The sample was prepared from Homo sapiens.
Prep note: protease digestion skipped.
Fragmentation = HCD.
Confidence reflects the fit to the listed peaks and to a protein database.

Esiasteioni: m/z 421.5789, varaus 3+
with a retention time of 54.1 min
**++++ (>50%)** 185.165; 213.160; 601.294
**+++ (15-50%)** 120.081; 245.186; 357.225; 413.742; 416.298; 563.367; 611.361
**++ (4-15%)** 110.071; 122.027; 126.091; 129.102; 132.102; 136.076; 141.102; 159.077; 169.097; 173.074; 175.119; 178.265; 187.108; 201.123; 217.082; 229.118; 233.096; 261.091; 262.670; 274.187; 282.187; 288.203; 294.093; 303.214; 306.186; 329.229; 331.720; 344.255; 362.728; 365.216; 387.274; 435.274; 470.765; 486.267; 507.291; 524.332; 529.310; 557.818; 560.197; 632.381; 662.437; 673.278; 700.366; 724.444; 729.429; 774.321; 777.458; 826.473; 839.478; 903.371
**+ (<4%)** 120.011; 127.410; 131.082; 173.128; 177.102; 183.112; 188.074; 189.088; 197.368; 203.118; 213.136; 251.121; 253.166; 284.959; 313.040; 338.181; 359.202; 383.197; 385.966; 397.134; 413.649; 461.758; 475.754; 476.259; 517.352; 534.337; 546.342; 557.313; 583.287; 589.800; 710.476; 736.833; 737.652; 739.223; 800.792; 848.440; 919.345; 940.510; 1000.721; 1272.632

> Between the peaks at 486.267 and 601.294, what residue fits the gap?
The residue mass of aspartate (D) is 115.027, which matches the gap of 115.027.

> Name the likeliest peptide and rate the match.
RTVEDVFLRK
Posterior probability: 99%

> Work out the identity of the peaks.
{"303.214": "y2+", "416.298": "y3+", "563.367": "y4+", "282.187": "y4++", "662.437": "y5+", "331.720": "y5++", "777.458": "y6+", "357.225": "b3+", "486.267": "b4+", "601.294": "b5+", "700.366": "b6+", "129.102": "y1-H2O+", "546.342": "y4-NH3+", "583.287": "b5-H2O+", "329.229": "a3+", "120.081": "immonium F"}

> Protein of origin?
Small ribosomal subunit protein uS3m (MRPS24, Q96EL2), residues 85 to 94.

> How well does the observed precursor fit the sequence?
Calc. m/z 421.5787, error +0.5 ppm.

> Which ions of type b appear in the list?
b3, b4, b5 and b6.